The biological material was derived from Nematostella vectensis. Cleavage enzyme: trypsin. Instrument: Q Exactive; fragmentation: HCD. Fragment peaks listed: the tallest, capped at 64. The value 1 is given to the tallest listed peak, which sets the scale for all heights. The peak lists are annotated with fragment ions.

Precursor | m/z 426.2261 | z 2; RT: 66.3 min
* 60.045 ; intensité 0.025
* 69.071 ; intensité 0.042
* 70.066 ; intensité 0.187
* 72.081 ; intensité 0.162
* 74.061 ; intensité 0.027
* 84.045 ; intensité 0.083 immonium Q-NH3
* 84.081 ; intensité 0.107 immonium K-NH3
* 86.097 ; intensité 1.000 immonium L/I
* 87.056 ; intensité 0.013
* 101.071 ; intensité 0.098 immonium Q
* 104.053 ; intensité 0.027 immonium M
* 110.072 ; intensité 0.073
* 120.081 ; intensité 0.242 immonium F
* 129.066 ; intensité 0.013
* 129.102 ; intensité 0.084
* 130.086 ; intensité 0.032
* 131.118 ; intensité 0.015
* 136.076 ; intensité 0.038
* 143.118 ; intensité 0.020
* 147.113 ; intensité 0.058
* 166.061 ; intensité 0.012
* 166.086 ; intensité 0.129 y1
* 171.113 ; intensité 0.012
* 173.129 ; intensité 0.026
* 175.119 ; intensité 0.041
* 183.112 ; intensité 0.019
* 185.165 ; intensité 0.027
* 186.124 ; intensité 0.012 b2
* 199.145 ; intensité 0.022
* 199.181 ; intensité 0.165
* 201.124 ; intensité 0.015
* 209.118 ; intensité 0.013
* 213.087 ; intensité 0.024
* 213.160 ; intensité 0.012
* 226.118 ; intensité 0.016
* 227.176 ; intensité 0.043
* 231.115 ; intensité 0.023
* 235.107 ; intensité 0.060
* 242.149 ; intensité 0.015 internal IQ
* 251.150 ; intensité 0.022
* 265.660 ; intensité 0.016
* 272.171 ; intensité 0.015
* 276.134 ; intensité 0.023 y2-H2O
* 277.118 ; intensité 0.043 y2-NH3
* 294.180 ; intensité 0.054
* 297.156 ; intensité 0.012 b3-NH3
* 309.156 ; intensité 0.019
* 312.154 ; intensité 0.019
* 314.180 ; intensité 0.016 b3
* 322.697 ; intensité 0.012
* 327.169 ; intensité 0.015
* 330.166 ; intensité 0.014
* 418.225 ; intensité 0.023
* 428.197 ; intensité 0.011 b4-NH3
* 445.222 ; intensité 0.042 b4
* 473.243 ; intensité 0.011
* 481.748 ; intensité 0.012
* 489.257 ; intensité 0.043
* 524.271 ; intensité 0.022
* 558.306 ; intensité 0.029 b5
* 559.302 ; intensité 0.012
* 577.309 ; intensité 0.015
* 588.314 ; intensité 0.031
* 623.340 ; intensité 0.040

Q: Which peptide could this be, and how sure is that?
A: KGQMIQF
Posterior probability: 99%
Close rivals: nothing close

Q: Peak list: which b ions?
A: b2, b3, b4 and b5.